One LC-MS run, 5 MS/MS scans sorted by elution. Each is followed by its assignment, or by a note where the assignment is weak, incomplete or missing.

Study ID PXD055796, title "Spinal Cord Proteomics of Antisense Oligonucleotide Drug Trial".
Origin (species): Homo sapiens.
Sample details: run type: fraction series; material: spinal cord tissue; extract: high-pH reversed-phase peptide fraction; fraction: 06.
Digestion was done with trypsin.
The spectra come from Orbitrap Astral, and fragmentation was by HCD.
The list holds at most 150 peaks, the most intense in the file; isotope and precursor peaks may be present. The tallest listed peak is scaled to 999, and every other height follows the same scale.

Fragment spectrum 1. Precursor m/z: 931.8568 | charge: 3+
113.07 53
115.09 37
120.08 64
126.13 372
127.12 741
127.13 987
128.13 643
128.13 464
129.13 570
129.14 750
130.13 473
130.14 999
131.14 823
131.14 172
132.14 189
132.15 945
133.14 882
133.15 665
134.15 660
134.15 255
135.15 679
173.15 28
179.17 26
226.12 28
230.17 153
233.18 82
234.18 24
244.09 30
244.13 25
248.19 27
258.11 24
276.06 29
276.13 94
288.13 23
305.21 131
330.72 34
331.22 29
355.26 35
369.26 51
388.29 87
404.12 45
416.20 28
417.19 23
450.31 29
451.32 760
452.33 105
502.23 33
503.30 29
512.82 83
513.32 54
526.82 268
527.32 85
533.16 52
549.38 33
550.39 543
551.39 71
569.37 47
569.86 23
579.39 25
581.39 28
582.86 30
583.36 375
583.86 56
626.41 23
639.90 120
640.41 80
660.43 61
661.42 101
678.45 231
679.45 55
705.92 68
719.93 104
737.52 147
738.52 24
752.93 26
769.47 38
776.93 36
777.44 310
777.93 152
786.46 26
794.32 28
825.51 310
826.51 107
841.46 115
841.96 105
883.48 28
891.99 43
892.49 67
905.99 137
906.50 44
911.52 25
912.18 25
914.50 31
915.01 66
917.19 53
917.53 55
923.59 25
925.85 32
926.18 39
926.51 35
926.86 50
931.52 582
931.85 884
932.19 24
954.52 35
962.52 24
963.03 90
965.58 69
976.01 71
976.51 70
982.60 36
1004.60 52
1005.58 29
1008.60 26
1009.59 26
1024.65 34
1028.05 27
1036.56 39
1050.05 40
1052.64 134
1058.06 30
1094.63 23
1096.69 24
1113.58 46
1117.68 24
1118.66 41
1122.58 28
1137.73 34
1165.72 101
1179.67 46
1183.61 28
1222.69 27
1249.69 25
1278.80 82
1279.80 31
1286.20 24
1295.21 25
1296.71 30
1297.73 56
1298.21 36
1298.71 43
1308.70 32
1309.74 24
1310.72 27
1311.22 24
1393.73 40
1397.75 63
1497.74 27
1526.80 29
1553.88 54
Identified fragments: y1 +K(+304.21) (451.32), y2 +V (550.39), y5 +RFQ(+0.98) (982.60), b1 +(+304.21)-K(+304.21) (737.52), b1++ (369.26), b2 +W (923.59), b3 +E (1052.64), b3++ (526.82), b4 +L (1165.72), b4++ (583.36), b5 +I (1278.80), b5++ (639.90), b6++ +C(+57.02) (719.93), b7 +D (1553.88), b7++ (777.44), b8++ +Q (841.46), b9++ +E (905.99), y3-H2O (661.42), y5-NH3 (965.58), y6-NH3 (1094.63), y7-NH3 (1222.69), y9-NH3 (1497.74), b12-NH3++ (1113.58), a3 (1024.65), a4 (1137.73), prec-NH3+++ (925.85), prec+++ (931.52), internal DQ (244.09), internal QE (258.11), internal C(+57.02)D (276.06), internal C(+57.02)DQ (404.12), internal LIC(+57.02)D (502.23), internal C(+57.02)DQE (533.16), imm(F) (120.08), tag ion (305.21), reporter (126.13), reporter (127.12), reporter (127.13), reporter (128.13), reporter (128.13), reporter (129.13), reporter (129.14), reporter (130.13), reporter (130.14), reporter (131.14), reporter (131.14), reporter (132.14), reporter (132.15), reporter (133.14), reporter (133.15), reporter (134.15), reporter (134.15), reporter (135.15), y1 isotope (452.33), b3++ isotope (527.32), y2 isotope (551.39), b4++ isotope (583.86), b5++ isotope (640.41), b1 isotope (738.52), b7++ isotope (777.93), b8++ isotope (841.96), b9++ isotope (906.50), prec-NH3+++ isotope (926.18), prec-NH3+++ 2nd isotope (926.51), prec+++ isotope (931.85), prec+++ 2nd isotope (932.19), b5 isotope (1279.80)
Likeliest peptide: (+304.21)-K(+304.21)WELIC(+57.02)DQERFQ(+0.98)VK(+304.21) selected as M+1, probability 50% or (+304.21)-K(+304.21)WELIC(+57.02)DQ(+0.98)ERFQVK(+304.21) selected as M+1, probability 35%

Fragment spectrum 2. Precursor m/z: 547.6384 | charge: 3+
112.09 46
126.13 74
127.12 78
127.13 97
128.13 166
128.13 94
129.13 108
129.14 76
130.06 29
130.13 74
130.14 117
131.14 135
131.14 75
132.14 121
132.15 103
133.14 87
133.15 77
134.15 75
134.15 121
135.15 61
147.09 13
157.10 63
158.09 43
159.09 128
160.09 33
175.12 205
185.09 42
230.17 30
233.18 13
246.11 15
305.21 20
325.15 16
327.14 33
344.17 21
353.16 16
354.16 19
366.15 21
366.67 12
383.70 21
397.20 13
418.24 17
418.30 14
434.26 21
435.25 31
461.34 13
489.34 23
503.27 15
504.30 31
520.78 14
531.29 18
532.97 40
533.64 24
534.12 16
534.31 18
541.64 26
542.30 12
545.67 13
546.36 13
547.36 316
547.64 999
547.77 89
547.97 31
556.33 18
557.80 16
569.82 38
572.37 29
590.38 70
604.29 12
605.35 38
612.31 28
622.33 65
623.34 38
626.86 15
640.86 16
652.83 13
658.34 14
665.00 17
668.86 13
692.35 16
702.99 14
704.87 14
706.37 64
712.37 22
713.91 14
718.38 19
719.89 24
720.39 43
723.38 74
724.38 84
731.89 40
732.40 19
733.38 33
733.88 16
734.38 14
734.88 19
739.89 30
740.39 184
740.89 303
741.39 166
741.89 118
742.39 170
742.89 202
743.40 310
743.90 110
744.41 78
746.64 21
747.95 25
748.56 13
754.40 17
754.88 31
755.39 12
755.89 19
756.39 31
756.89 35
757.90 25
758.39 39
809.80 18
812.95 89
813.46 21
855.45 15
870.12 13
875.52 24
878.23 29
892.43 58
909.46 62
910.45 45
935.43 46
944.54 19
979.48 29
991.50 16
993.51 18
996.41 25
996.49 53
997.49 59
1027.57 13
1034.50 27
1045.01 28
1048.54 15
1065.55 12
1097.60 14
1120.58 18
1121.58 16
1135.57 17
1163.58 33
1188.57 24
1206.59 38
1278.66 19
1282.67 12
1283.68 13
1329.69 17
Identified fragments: y1 +R (175.12), y4 +AAW (503.27), y6 +LQ (744.41), y11++ (612.31), b1 +(+304.21)-L (418.30), b2 +A (489.34), b3 +T (590.38), y1-NH3 (158.09), y2-NH3 (344.17), y8-NH3 (935.43), y9-NH3 (1034.50), y11-NH3 (1206.59), b3-H2O (572.37), a2 (461.34), prec-H2O+++ (541.64), prec+++ (547.64), imm(R-NH3) (112.09), imm(W) (159.09), tag ion (305.21), reporter (126.13), reporter (127.12), reporter (127.13), reporter (128.13), reporter (128.13), reporter (129.13), reporter (129.14), reporter (130.13), reporter (130.14), reporter (131.14), reporter (131.14), reporter (132.14), reporter (132.15), reporter (133.14), reporter (133.15), reporter (134.15), reporter (134.15), reporter (135.15), imm(W) isotope (160.09), prec+++ isotope (547.97)
Likeliest peptide: (+304.21)-LATVGELQAAWR with a sodium ion in place of a proton (+21.982 Da) (unlocalised), probability 90%

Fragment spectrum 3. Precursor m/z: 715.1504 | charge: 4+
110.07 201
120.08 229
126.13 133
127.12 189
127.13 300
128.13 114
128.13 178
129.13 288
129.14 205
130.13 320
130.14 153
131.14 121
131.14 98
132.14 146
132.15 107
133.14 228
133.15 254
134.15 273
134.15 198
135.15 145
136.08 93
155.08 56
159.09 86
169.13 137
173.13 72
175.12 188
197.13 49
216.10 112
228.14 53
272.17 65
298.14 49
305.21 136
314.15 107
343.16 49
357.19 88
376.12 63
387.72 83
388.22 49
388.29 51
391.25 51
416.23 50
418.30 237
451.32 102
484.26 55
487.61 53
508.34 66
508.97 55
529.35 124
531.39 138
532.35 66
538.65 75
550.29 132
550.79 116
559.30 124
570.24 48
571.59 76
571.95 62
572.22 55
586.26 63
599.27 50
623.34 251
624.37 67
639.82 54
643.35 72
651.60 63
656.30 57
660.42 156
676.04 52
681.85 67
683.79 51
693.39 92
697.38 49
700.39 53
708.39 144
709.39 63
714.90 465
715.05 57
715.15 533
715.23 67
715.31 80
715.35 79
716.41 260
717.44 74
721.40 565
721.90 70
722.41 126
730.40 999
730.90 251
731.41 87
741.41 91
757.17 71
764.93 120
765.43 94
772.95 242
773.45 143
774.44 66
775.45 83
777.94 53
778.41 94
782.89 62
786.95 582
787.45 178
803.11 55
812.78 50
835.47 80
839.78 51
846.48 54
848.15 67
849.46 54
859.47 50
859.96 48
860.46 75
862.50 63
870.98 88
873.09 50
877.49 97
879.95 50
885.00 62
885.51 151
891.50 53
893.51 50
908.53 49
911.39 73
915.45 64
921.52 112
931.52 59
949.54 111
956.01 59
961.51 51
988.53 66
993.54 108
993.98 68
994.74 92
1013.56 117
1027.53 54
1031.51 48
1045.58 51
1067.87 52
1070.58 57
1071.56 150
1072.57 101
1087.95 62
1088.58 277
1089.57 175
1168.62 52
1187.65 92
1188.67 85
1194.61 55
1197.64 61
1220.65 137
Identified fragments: y1 +R (175.12), y4 +LQI (529.35), y7 +FSN(-17.03) (860.46), y8 +T (961.51), y11++ +PVQ (643.35), y21++ (1220.65), b1 +(+304.21)-L (418.30), b2 +L (531.39), b3 +E (660.42), b4 +G (717.44), b5 +E (846.48), b8++ +ENR (623.34), b10++ +IT (730.40), b11++ +I (786.95), b12++ +P (835.47), b13++ +V (885.00), y13-H2O++ (741.41), b7-H2O (1071.56), b10-H2O++ (721.40), b11-H2O++ (777.94), prec++++ (715.15), internal PV-CO (169.13), internal PV (197.13), internal VQ (228.14), internal SN(-17.03)L (298.14), imm(F) (120.08), tag ion (305.21), reporter (126.13), reporter (127.12), reporter (127.13), reporter (128.13), reporter (128.13), reporter (129.13), reporter (129.14), reporter (130.13), reporter (130.14), reporter (131.14), reporter (131.14), reporter (132.14), reporter (132.15), reporter (133.14), reporter (133.15), reporter (134.15), reporter (134.15), reporter (135.15), b10-H2O++ isotope (721.90), b10++ isotope (730.90), b10++ 2nd isotope (731.41), b11++ isotope (787.45), b7-H2O isotope (1072.57)
Likeliest peptide: (+304.21)-LLEGEENRITIPVQTFSN(-17.03)LQIR, probability 40% or (+304.21)-LLEGEENRITIPVQ(-17.03)TFSNLQIR, probability 25%
The doubt is over which residue is modified.

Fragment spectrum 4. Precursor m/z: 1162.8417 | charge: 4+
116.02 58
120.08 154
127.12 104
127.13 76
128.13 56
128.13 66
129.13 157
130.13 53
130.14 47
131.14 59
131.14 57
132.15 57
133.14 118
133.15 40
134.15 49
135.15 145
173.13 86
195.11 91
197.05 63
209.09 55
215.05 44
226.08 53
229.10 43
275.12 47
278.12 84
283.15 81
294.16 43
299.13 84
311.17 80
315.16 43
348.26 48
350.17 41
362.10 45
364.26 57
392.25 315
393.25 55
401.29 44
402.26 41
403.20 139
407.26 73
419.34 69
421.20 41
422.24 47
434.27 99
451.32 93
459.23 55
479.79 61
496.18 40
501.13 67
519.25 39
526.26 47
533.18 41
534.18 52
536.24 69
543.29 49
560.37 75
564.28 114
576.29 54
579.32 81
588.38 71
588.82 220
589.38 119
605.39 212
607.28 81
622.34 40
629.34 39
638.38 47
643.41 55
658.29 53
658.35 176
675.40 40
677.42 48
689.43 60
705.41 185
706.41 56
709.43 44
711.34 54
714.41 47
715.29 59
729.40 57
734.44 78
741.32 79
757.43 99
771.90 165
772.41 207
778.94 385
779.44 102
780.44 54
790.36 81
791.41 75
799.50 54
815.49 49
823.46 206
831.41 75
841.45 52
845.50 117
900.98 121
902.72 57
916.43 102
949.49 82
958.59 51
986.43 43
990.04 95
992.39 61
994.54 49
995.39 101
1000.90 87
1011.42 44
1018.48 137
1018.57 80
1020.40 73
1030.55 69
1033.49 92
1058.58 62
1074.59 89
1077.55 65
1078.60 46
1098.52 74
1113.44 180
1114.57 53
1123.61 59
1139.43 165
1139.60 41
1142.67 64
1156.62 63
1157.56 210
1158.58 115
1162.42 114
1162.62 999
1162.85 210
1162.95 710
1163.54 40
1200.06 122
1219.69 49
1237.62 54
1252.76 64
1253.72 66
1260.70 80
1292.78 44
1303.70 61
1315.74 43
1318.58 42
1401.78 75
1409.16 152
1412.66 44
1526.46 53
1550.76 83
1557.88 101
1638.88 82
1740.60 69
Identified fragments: y1 +K(+304.21) (451.32), y3 +PG (605.39), y9++ (638.38), y12++ +PPS (778.94), b1 +(+304.21)-S (392.25), b3 +PV (588.38), b4 +S (675.40), b6 +GI (845.50), b7 +L (958.59), b9 +FN (1219.69), b5-H2O (714.41), b10-H2O (1315.74), a1 (364.26), a3 (560.37), imm(F) (120.08), reporter (127.12), reporter (127.13), reporter (128.13), reporter (128.13), reporter (129.13), reporter (130.13), reporter (130.14), reporter (131.14), reporter (131.14), reporter (132.15), reporter (133.14), reporter (133.15), reporter (134.15), reporter (135.15), b1 isotope (393.25), b3 isotope (589.38), y12++ isotope (779.44)
Likeliest peptide: (+304.21)-SPVSGILFNNEMDDFSSPSITNEFGVPPSPANFIQPGK(+304.21) selected as M+3, probability 60%

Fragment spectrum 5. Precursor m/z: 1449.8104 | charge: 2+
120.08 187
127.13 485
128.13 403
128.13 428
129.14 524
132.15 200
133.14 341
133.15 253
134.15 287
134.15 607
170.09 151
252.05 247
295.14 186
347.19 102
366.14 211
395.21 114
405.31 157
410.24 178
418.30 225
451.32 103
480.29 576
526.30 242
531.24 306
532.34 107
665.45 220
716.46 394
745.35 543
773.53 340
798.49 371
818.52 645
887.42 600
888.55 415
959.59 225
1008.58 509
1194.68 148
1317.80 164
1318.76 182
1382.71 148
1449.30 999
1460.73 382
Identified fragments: y1 +K(+304.21) (451.32), y3 +TI (665.45), y6 +VDE (1008.58), y8 +VS (1194.68), b1 +(+304.21)-I (418.30), b2 +N (532.34), b4 +AL (716.46), b6 +TA (888.55), b7 +A (959.59), b12-NH3 (1460.73), prec++ (1449.30), reporter (127.13), reporter (128.13), reporter (128.13), reporter (129.14), reporter (132.15), reporter (133.14), reporter (133.15), reporter (134.15), reporter (134.15)
Likeliest peptide: (+304.21)-INALTAASEAAC(+57.02)LIVSVDETIK(+304.21) selected as M+1, probability 90%